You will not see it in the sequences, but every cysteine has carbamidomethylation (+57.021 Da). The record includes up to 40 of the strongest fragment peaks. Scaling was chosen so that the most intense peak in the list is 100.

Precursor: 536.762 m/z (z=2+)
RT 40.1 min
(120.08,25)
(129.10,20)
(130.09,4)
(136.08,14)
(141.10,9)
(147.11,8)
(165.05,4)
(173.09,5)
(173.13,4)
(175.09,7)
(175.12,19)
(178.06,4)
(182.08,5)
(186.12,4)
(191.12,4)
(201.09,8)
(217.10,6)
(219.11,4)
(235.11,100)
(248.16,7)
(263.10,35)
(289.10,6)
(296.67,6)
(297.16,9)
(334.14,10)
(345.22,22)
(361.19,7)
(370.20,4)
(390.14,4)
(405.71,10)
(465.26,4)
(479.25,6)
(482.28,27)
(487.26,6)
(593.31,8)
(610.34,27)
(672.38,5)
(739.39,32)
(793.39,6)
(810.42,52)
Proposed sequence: DFAEQHGLR (0.99)
Calculated mass: 1071.5098 Da
Bonds covered: 7 of 8
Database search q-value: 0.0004
Organism: Cupriavidus metallidurans
Peptide ends: one end was not made by the enzyme
Peaks accounted for:
ion	m/z
immonium F	120.08
internal AE-CO	173.09
y1	175.12
internal FA-CO	191.12
internal AE	201.09
internal FA	219.11
a2	235.11
b2	263.10
y5-NH3^2+	297.16
b3	334.14
y3	345.22
y6-H2O^2+	361.19
y6^2+	370.20
y7^2+	405.71
y4-NH3	465.26
y8^2+	479.25
y4	482.28
y5-NH3	593.31
y5	610.34
y6	739.39
y7-NH3	793.39
y7	810.42

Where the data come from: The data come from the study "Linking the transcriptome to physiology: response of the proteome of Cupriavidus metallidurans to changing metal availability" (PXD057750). Taxonomy: Cupriavidus metallidurans CH34. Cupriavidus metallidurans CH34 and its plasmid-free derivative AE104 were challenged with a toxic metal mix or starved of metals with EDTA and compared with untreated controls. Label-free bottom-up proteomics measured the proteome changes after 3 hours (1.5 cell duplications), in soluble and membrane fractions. Protease used: trypsin. Run on Orbitrap Exploris 480, fragmented with HCD.